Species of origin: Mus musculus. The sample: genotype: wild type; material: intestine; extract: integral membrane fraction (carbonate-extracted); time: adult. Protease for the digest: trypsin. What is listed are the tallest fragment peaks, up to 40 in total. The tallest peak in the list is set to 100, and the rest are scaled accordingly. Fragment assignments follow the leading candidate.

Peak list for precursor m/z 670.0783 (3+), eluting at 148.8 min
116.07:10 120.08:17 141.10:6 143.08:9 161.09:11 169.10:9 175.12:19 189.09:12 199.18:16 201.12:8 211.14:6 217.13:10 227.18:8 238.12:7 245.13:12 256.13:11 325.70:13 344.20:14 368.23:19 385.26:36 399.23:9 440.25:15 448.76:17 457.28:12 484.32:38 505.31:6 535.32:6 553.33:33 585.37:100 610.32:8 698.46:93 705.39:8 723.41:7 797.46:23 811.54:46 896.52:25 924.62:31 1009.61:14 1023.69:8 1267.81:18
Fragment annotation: 120.08 = imm F; 141.10 = internal PA-CO; 161.09 = a2; 169.10 = internal PA; 175.12 = y1; 189.09 = b2; 199.18 = internal LI-CO; 201.12 = internal SL; 211.14 = internal LP; 217.13 = internal PF-CO; 227.18 = internal LI; 238.12 = internal PAS-H2O; 245.13 = internal PF; 256.13 = internal PAS; 344.20 = internal PFV; 368.23 = y3-NH3; 385.26 = y3; 440.25 = internal PASLA; 457.28 = internal LPFV; 484.32 = y4; 553.33 = internal PASLAL; 585.37 = y5; 610.32 = b7-H2O; 698.46 = y6; 723.41 = b8-H2O; 811.54 = y7; 924.62 = y8; 1023.69 = y9; 1267.81 = y11
Matches:
* STPASLALPFVLILTVPLR: 0.99
Modifications: none
Chemical formula: C96H162N22O24
Calculated mass: 2007.2132 Da
Protein match: Band 3 anion transport protein (Slc4a1, P04919)
Protein positions: 870-888
Taxon: Mus musculus
Precursor neutral mass: 2007.213 Da
Order not shown by the fragments: S1-T2, P3-L8, P9-F10, P17-L18